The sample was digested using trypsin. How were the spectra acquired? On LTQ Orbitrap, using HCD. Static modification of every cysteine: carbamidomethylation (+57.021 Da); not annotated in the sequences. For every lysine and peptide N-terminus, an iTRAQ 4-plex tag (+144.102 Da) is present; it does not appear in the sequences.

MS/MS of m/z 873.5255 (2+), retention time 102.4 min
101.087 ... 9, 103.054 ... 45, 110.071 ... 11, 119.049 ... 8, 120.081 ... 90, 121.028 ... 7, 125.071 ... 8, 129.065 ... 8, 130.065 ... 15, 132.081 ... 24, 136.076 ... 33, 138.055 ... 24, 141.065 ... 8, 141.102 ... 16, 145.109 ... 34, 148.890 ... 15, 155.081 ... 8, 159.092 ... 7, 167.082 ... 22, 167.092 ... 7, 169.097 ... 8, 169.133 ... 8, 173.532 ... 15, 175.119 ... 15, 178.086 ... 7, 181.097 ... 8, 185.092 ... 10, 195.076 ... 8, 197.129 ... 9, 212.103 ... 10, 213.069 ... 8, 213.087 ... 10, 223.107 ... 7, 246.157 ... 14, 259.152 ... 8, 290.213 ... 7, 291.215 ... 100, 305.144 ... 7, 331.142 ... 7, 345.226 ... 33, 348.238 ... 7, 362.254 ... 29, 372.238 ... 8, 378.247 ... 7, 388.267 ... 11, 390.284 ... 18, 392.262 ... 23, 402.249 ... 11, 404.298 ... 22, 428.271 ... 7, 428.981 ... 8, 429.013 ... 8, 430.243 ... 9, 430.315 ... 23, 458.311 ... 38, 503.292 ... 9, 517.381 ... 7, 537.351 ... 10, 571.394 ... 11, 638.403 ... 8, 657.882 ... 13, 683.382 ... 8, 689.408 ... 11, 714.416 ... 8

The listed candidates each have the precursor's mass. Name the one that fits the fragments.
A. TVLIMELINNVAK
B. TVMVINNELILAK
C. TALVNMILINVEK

A

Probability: 99%
What each peak is: 145.11 intact tag, 246.16 b1, 291.22 y1, 345.23 b2, 362.25 y2, 430.32 a3, 458.31 b3, 571.39 b4, 689.41 y5